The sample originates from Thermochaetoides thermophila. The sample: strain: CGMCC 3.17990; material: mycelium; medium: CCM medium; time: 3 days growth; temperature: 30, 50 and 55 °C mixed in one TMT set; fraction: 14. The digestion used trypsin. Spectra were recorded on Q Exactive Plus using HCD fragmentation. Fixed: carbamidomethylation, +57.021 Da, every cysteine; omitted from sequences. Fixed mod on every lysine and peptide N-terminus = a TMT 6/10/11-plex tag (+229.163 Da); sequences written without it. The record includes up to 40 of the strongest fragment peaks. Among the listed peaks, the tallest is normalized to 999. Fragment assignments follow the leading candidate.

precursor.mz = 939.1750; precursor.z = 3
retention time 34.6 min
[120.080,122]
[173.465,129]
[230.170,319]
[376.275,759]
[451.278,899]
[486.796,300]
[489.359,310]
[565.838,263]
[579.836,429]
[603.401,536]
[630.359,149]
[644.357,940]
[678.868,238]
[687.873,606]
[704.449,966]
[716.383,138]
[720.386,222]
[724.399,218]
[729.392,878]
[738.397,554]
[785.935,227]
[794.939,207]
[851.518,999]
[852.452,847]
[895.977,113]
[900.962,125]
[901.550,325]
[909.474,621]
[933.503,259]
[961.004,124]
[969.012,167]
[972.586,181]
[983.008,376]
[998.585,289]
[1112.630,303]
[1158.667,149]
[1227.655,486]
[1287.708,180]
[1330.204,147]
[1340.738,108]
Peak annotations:
376.275 y1 +K
489.359 y2 +I
603.401 y3 +N
704.449 y4 +T
851.518 y5 +F
998.585 y6 +F
1112.630 y7 +N
1227.655 y8 +D
1340.738 y9 +I
901.550 b4
451.278 b4++
972.586 b5 +A
486.796 b5++
1158.667 b6 +W
579.836 b6++
1287.708 b7 +E
644.357 b7++
687.873 b8++ +S
738.397 b9++ +T
794.939 b10++ +I
852.452 b11++ +D
909.474 b12++ +N
983.008 b13++ +F
678.868 b8-H2O++
729.392 b9-H2O++
785.935 b10-H2O++
900.962 b12-NH3++
933.503 p-NH3+++
120.080 imm. F
230.170 intact tag
Proposed sequence: KQADAWESTIDNFFTNIK (confidence 99%)
Mods: only the fixed ones; Chemical formula: C120[13C]12H202N27[15N]3O37; Calculated monoisotopic mass: 2814.5161 Da; Error: -4.6 ppm; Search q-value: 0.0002; Protein: cysteine--tRNA ligase (CTHT_0064250, G0SEM2); Organism: Chaetomium thermophilum; Observed mass: 2814.503 Da; Order not shown by the fragments: K1-D4